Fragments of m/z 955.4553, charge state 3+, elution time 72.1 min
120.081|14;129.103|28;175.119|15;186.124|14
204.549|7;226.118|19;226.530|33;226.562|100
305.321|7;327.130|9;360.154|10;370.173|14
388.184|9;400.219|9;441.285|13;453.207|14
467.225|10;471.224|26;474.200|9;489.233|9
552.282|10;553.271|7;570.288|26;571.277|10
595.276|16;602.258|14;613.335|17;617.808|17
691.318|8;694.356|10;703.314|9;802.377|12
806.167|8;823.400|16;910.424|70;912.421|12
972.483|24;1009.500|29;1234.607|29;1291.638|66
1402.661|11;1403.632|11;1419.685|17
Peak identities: 175.119 = y1, 467.225 = y3, 595.276 = y4, 694.356 = y5, 823.400 = y6, 910.424 = y7, 1009.500 = y8, 1234.607 = y10, 617.808 = y10^2, 1291.638 = y11, 1419.685 = y12, 441.285 = b4, 613.335 = b6, 972.483 = b9, 1402.661 = y12-NH3, 186.124 = a2, 226.118 = internal PQ, 327.130 = internal PDN, 360.154 = internal DPF, 400.219 = internal KVGD, 474.200 = internal PDNF, 602.258 = internal PDNFQ, 120.081 = immonium F
Proposed peptides:
* NVKVGDPFDPDNFQGPQVSEVQYER, 0.99
PTMs: none; Monoisotopic mass: 2863.3413 Da; Error: +1.0 ppm; Share of listed intensity explained: 56%; Residues the ladder does not order: N1-V4, G5-D6, P7-D9, P10-F13, P16-Q17, Y23-E24

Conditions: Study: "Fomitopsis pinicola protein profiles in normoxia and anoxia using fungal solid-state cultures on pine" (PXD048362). The sample is from Fomitopsis pinicola. For digestion, trypsin was used. Instrument used: Orbitrap Exploris 480.